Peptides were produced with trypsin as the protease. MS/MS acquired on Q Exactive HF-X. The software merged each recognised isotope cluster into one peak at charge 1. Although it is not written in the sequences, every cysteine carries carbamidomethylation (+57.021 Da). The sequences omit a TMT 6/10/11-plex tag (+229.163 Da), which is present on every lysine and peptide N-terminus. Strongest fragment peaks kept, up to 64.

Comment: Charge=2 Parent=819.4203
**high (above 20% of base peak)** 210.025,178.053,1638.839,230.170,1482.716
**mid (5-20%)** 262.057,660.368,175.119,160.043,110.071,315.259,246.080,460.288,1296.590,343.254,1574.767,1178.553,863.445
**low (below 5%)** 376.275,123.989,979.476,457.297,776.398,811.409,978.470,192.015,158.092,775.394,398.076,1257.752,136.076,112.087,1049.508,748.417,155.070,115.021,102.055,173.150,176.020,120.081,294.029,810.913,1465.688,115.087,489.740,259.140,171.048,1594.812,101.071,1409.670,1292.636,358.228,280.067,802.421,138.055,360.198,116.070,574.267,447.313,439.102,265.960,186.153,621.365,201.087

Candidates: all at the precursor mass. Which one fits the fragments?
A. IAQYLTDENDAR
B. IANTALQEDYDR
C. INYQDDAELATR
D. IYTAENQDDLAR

INYQDDAELATR, listed as C. Looking at matched b and y ions, we get 2 for A, 2 for B, 11 for C and 2 for D.

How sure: secure, 99%
Assignments: tag ion 230.170, y6 660.368, y1 175.119, a1 315.259, y4 460.288, b1 343.254, b8 1178.553, b5 863.445, b6 iso1 979.476, b2 457.297, b6 978.470, y1-NH3 158.092, y7 775.394, imm(Y) 136.076, imm(R-NH3) 112.087, b7 1049.508, b4 748.417, imm(E) 102.055, precursor-NH3++ 810.913, y2-NH3 259.140, imm(Q) 101.071